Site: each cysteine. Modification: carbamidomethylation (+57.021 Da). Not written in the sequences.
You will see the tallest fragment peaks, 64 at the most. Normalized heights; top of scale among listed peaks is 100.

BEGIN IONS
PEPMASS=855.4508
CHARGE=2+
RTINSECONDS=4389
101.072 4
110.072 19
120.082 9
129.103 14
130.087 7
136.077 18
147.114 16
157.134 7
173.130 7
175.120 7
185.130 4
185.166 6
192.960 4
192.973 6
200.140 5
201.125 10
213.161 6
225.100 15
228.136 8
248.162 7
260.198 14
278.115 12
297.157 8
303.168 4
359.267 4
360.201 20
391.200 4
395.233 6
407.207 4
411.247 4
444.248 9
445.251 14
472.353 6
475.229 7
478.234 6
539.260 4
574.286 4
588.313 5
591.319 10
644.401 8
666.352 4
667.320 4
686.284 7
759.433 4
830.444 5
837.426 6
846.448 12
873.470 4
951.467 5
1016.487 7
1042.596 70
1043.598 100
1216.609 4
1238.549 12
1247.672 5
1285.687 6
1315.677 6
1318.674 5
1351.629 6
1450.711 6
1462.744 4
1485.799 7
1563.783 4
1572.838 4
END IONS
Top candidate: HSSINQGLNN[Deamidated]GDLVLK (prob. 0.99)
PTMs: deamidation on N10; Molecular formula: C72H120N22O26; Calculated monoisotopic mass: 1708.8744 Da; Share of listed intensity explained: 31%; Precursor neutral mass: 1708.887 Da
Fragment matches: 147.114 y1+, 260.198 y2+, 359.267 y3+, 472.353 y4+, 644.401 y6+, 759.433 y7+, 873.470 y8+, 1285.687 y12+, 1485.799 y14+, 1572.838 y15+, 225.100 b2+, 539.260 b5+, 667.320 b6+, 837.426 b8+, 951.467 b9+, 1238.549 b12+, 1351.629 b13+, 1450.711 b14+, 1563.783 b15+, 129.103 y1-H2O+, 130.087 y1-NH3+, 407.207 b4-H2O+, 846.448 precursor-H2O++, 101.072 imm. Q, 110.072 imm. H

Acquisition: Source species: Homo sapiens. Sample details: material: saliva; clinical group: healthy; fraction: 3. Dissociation method: HCD.